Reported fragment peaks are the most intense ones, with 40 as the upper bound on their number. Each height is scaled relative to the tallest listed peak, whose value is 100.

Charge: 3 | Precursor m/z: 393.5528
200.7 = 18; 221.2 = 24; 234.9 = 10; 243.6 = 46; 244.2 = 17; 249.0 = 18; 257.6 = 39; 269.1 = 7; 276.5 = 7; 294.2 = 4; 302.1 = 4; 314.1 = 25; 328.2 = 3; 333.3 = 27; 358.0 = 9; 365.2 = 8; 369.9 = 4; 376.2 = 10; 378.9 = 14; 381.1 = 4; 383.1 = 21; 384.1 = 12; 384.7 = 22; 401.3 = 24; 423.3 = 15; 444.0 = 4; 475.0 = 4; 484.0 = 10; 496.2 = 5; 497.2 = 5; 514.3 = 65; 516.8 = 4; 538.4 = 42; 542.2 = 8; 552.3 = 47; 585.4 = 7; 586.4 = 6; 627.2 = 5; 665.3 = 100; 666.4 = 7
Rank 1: KANSLLEFEK (confidence 99%)
Modified residues: none; Molecular formula: C53H87N13O17; Theoretical neutral mass: 1177.6343 Da; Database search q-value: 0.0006; Neutral mass: 1177.637 Da; Residues the ladder does not order: K1-N3, F8-K10
Peak identities: 665.3 (y5), 514.3 (b5), 552.3 (y4), 257.6 (b5^2), 333.3 (y5^2), 314.1 (b3), 401.3 (b4), 383.1 (b4-18), 423.3 (y3), 378.9 (b7^2), 666.4 (y5+i), 497.2 (b5-17)

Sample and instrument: The sample comes from Oryza sativa. Sample conditions: material: undifferentiated cultured cells; extract: tryptic digest; fraction: IEF fraction 4. Proteins were subjected to digestion with trypsin. The peptides were measured on LTQ Orbitrap. Fragment m/z values are accurate only to about 0.5.